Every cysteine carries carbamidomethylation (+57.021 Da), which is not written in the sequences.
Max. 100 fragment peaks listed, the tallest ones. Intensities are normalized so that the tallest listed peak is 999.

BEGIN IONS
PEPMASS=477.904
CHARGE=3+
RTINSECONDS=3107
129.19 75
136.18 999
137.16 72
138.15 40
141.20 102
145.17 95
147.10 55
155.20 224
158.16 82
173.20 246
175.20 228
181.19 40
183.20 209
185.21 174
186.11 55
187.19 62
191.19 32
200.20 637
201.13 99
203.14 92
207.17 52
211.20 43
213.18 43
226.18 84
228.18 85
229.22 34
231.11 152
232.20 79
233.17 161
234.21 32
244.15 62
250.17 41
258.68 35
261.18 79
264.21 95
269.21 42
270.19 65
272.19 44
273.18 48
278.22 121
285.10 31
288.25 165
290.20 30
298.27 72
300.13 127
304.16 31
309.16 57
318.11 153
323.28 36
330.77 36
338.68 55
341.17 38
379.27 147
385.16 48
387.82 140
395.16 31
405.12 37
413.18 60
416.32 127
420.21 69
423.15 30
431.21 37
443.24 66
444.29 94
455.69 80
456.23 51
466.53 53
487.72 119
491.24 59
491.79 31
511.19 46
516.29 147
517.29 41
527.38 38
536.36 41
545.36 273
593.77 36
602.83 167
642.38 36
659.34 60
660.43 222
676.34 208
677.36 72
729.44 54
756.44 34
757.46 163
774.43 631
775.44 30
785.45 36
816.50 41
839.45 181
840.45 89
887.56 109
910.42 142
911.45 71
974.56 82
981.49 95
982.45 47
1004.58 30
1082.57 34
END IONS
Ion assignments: {"y1 +R": 175.20, "y2 +L": 288.25, "y3 +K": 416.32, "y5 +DE": 660.43, "y6 +N": 774.43, "y6²⁺": 387.82, "y7 +I": 887.56, "y8 +S": 974.56, "y8²⁺": 487.72, "y10²⁺ +DD": 602.83, "y11²⁺ +L": 659.34, "b2 +NL": 228.18, "y1-NH3": 158.16, "y2-H2O": 270.19, "y5-H2O": 642.38, "y6-NH3": 757.46, "a2": 200.20, "y7²⁺ or b8²⁺": 444.29, "y4 or y9²⁺": 545.36, "y6 13C": 775.44}
Assignment: NLDDSINDEKLR, 0.99
Calculated mass: 1430.7001 Da
Matched intensity: 34%
Protein: Polyadenylate-binding protein (AB1Y20_007523, A0AB34IY51)
Protein's organism: Prymnesium parvum
Neutral mass: 1430.690 Da
Order taken from the database: D8-E9

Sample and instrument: The specimen is from Prymnesium parvum. Recorded for this sample: strain: 12B1; material: lyophilized cell pellet; extract: tryptic peptides (urea/SDS lysate). The digesting enzyme was trypsin. Recorded with HCD fragmentation (instrument: Orbitrap Fusion). Low-resolution MS/MS; allow 0.5 m/z on fragment masses.